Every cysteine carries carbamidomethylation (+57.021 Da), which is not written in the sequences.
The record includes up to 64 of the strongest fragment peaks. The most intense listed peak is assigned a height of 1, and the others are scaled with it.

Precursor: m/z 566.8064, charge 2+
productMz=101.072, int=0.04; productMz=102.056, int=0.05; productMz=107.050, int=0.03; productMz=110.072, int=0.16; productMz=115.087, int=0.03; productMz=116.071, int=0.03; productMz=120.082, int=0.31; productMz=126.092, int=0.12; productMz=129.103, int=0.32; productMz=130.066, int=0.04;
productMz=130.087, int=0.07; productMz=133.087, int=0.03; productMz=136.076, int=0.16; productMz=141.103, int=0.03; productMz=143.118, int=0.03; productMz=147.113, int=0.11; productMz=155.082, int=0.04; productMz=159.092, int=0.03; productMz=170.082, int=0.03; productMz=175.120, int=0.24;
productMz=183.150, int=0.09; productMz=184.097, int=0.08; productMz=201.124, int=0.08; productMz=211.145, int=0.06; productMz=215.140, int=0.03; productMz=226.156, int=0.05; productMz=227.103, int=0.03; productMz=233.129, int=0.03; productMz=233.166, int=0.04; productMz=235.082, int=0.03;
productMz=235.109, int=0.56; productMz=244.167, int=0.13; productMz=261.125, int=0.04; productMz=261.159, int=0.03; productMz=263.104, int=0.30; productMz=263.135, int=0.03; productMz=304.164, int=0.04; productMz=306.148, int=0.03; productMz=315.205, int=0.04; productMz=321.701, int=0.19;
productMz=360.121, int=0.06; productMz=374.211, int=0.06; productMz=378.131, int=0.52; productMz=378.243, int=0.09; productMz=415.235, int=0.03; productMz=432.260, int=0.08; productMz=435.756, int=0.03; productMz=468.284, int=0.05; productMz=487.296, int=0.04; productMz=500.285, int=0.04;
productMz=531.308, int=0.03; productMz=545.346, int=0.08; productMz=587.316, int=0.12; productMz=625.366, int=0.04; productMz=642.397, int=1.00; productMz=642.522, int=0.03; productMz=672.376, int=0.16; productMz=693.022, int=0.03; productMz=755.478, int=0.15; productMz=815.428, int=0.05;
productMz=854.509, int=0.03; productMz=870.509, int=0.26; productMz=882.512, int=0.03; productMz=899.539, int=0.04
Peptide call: DFDLPLKER
Estimated probability: 99%
Modifications: none
Chemical formula: C51H81N13O16
Calculated mass: 1131.5924 Da
Error: +5.1 ppm
Backbone bonds with an ion: 7 of 8
Fragment ions:
175.120: y1
304.164: y2
432.260: y3
545.346: y4
642.397: y5
321.701: y5²⁺
755.478: y6
378.243: y6²⁺
870.509: y7
435.756: y7²⁺
263.104: b2
378.131: b3
415.235: b7²⁺
625.366: y5-NH3
500.285: y8-H2O²⁺
360.121: b3-H2O
235.109: a2
183.150: int(LP-CO)
211.145: int(LP)
468.284: int(PLKE)
102.056: imm(E)
120.082: imm(F)

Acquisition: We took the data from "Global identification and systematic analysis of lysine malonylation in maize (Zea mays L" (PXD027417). The sample was taken from Zea mays. Conditions of this sample: strain: Qingnong-11; material: young leaves; time: four-leaf stage; setting: greenhouse, 25 °C; extract: anti-malonyllysine antibody enrichment of tryptic peptides. Peptides were generated by digestion with trypsin. For these measurements the instrument was Q Exactive Plus and fragmentation was done by HCD.